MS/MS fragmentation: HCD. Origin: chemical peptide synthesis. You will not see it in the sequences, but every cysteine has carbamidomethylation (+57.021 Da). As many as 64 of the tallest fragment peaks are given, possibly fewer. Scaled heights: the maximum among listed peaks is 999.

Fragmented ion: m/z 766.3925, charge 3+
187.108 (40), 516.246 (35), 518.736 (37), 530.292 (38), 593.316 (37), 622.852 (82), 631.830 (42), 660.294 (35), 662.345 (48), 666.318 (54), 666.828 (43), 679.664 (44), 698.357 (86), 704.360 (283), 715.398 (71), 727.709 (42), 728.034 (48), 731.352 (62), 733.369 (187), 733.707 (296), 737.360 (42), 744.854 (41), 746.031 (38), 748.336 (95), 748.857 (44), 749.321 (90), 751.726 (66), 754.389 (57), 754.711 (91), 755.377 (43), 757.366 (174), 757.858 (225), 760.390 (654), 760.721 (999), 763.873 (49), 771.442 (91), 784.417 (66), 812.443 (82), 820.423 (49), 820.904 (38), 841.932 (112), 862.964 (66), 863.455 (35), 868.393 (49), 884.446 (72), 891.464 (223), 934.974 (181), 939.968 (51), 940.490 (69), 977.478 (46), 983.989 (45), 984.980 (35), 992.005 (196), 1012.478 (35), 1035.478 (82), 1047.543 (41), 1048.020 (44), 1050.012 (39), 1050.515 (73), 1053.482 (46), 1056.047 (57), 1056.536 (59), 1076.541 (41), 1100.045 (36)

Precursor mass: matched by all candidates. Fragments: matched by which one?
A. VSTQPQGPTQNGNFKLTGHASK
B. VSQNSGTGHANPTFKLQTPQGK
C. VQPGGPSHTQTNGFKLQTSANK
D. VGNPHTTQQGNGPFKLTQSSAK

Best fit: B
Ion types: b and y; matched: 3 for A, 18 for B, 1 for C and 0 for D.

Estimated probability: 99%
Identified fragments:
530.292: y(5)
771.442: y(7) +LQ
622.852: y(11)(2+)
715.398: y(13)(2+) +AN
812.443: y(15)(2+) +GH
862.964: y(16)(2+) +T
891.464: y(17)(2+) +G
992.005: y(19)(2+) +NS
1056.047: y(20)(2+) +Q
704.360: y(20)(3+)
187.108: b(2) +VS
516.246: b(5) +QNS
868.393: b(9)
1053.482: b(11) +AN
763.873: b(15)(2+)
820.423: b(16)(2+) +L
884.446: b(17)(2+) +Q
934.974: b(18)(2+) +T
1047.543: b(20)(2+) +PQ
1035.478: b(11)-18
518.736: b(11)-17(2+)
755.377: b(15)-17(2+)
760.390: p-18(3+)
760.721: p-17(3+)